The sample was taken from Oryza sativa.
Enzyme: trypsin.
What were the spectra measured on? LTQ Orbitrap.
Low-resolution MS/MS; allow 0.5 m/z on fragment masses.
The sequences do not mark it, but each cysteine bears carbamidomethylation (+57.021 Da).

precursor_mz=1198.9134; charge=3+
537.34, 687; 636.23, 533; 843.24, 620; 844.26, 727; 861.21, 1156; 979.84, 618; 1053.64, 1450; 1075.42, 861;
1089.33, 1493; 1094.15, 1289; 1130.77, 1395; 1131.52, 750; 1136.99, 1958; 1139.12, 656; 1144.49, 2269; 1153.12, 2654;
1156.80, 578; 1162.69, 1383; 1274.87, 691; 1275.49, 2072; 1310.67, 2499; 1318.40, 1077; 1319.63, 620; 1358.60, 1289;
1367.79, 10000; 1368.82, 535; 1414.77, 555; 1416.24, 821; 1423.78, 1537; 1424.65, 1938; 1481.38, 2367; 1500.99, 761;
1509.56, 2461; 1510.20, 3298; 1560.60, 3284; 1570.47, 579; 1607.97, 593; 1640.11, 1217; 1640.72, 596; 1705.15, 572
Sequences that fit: {"SVECTGNINAMIQAFECVHDGWGVAVLVGVPHK": 0.99}
Elemental formula: C157H244N44O47S3; Precursor mass error: -0.9 ppm; Share of listed intensity explained: 74%; Cleavages seen: 20 of 32; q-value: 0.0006; Stretches of unproven order: S1-V2, M11-I12, E16-V18, H19-D20, G21-W22, G23-V26, G29-V30, P31-K33
What each peak is:
537.34 → y5
636.23 → y6
1075.42 → y11
1318.40 → y13
1570.47 → y15
979.84 → y18(2+)
1053.64 → y19(2+)
1089.33 → y20(2+)
1153.12 → y21(2+)
1275.49 → y23(2+)
1310.67 → y24(2+)
1367.79 → y25(2+)
1424.65 → y26(2+)
1481.38 → y27(2+)
1510.20 → y28(2+)
1560.60 → y29(2+)
1640.11 → y30(2+)
1705.15 → y31(2+)
1136.99 → y31(3+)
861.21 → b8
1139.12 → b20(2+)
1423.78 → b26(2+)
1607.97 → b30(2+)
1358.60 → y25-H2O(2+)
843.24 → b8-H2O